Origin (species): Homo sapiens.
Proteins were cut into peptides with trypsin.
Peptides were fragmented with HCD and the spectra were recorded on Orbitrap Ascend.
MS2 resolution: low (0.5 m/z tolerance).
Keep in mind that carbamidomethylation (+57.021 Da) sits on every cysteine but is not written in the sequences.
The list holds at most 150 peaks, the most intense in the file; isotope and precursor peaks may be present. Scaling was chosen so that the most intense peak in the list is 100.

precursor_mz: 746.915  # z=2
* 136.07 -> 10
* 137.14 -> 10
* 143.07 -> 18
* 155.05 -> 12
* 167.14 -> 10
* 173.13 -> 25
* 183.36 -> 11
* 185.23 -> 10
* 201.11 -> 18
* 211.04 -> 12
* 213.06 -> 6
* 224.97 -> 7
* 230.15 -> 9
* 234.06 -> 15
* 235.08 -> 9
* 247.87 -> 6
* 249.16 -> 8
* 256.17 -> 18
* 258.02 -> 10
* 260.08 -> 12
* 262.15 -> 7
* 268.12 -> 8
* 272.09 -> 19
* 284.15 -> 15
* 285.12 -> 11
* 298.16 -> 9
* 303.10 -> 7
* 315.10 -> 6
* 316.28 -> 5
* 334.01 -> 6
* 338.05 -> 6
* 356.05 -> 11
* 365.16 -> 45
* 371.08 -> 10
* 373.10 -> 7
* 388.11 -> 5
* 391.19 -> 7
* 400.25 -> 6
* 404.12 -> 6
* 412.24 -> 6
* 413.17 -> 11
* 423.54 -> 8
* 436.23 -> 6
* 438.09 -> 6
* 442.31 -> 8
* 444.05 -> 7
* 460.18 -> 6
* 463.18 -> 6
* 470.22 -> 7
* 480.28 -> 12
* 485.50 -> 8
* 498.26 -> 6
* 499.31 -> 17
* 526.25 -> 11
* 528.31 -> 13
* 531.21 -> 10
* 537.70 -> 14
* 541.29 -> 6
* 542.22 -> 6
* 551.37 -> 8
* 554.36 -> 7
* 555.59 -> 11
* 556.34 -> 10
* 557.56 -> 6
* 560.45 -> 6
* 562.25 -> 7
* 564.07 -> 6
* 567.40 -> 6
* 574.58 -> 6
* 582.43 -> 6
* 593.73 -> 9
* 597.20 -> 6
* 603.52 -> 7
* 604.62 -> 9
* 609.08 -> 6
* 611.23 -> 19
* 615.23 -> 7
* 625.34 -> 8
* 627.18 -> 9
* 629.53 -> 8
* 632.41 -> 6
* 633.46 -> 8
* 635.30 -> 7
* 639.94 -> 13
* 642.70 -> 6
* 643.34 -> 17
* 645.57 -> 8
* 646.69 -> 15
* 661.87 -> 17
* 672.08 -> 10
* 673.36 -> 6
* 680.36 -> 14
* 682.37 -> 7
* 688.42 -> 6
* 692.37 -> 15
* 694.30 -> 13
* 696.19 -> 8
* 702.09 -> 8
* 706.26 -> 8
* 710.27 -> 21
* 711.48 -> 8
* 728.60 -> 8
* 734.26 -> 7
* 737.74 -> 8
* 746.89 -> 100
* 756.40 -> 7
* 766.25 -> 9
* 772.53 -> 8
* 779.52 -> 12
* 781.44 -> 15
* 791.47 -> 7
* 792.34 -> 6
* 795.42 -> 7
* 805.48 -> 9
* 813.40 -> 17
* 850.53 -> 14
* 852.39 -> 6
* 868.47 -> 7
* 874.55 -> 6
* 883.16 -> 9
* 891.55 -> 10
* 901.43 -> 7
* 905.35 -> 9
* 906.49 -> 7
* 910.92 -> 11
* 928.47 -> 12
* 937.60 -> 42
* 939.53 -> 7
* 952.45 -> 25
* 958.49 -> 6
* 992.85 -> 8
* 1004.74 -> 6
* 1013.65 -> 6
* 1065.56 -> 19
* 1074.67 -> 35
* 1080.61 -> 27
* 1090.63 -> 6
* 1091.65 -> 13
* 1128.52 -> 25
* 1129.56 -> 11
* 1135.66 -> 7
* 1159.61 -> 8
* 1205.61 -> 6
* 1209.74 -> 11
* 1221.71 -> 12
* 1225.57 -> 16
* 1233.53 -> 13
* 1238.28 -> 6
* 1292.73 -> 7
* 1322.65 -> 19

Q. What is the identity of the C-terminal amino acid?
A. Lysine, symbol K.

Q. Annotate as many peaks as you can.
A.
155.05,y1
173.13,a2
201.11,b2
268.12,y2
272.09,b3
365.16,y3
391.19,a4
480.28,y4
528.31,a5
537.70,y10^2
556.34,b5
611.23,y11^2
625.34,b6-H2O
643.34,b6
680.36,y6
779.52,y7
795.42,b8-H2O
813.40,b8
850.53,y8
937.60,y9
1074.67,y10
1128.52,b11
1129.56,b11 isotope
1221.71,y11
1225.57,b12
1292.73,y12

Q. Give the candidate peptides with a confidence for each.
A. SIAFHSAVSLDPIK(+8)
Confidence in the match: secure, 99%

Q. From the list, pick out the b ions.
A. b2, b3, b5, b6, b8, b11 and b12.

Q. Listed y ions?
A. y1, y2, y3, y4, y6, y7, y8, y9, y10, y11 and y12.

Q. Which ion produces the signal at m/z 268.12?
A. You are looking at y2 at m/z 268.12, which corresponds to the last 2 residues (IK), charge 1+.